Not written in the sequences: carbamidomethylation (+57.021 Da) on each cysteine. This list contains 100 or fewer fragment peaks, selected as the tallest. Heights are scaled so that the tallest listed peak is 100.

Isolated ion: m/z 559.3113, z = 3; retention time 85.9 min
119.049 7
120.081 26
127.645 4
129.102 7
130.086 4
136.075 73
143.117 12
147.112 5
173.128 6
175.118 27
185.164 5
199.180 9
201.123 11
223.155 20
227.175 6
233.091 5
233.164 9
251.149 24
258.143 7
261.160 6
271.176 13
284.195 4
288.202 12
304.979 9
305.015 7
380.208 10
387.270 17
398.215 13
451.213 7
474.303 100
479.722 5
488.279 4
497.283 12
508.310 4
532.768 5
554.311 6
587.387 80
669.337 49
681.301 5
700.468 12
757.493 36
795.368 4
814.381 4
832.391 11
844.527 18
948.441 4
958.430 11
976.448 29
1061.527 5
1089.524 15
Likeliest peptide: HIFVGDYSGLISVLR (0.99)
Molecular formula: C78H122N20O21
Monoisotopic mass: 1674.9093 Da
Precursor error: +1.6 ppm
Bond coverage: 13 of 14
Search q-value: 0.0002
Observed mass: 1674.912 Da
Peak annotations:
mz,ion
120.081,immonium F
136.075,immonium Y
173.128,IS-CO internal
175.118,y1
199.180,LI-CO internal
201.123,IS internal
223.155,a2
227.175,LI internal
233.164,IF-CO internal
251.149,b2
258.143,SGL internal
261.160,IF internal
271.176,y2-NH3
284.195,GLI internal
288.202,y2
380.208,b3-H2O
387.270,y3
398.215,b3
451.213,b8-H2O^2
474.303,y4
479.722,b9-H2O^2
497.283,b4
554.311,b5
587.387,y5
669.337,b6
700.468,y6
757.493,y7
814.381,b7-H2O
832.391,b7
844.527,y8
958.430,b9-H2O
976.448,b9
1089.524,b10

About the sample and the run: Digested with trypsin. Peptides were fragmented with HCD and the spectra were recorded on Q Exactive HF-X.